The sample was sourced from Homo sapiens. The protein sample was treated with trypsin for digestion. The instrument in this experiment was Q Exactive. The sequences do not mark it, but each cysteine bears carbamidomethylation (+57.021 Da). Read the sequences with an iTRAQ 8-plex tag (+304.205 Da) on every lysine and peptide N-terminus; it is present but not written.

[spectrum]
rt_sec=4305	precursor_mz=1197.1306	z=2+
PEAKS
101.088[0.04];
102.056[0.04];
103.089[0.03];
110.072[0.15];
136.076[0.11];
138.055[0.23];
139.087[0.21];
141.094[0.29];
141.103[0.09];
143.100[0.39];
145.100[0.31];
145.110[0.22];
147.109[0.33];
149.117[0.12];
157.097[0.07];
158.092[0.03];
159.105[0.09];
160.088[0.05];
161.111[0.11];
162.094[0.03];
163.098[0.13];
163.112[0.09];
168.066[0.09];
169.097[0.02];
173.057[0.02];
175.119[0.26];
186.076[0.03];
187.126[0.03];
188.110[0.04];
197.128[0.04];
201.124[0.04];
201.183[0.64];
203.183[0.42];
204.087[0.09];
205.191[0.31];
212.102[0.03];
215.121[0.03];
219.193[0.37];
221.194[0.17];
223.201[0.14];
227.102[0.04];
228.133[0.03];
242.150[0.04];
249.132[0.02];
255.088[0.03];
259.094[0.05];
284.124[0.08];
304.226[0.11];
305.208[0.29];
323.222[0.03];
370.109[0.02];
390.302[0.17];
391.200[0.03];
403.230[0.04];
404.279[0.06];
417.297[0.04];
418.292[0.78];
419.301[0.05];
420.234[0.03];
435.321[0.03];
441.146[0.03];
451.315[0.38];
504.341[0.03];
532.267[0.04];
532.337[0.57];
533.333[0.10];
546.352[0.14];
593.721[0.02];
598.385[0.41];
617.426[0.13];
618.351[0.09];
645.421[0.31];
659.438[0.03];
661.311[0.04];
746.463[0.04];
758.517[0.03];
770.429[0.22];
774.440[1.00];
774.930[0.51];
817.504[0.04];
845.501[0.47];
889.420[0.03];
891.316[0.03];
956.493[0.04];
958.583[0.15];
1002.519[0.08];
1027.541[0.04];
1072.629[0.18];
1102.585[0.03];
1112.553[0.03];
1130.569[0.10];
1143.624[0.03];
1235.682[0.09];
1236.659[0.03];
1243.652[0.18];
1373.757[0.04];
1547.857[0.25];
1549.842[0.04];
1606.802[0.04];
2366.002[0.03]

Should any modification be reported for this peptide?
The answer is no.

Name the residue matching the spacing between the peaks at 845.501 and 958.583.
The distance between the peaks is 113.082, which fits the residue mass of leucine or isoleucine (L/I), 113.084.

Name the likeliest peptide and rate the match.
LNLEAINYMAADGDFK
Confidence: confident

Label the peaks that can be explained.
102.056 is immonium E | 136.076 is immonium Y | 390.302 is a1 | 418.292 is b1 | 451.315 is y1 | 504.341 is a2 | 532.337 is b2 | 598.385 is y2 | 617.426 is a3 | 645.421 is b3 | 661.311 is y9(2+) | 770.429 is y4 | 817.504 is a5 | 845.501 is b5 | 956.493 is y6 | 958.583 is b6 | 1027.541 is y7 | 1072.629 is b7 | 1235.682 is b8 | 1606.802 is b12-NH3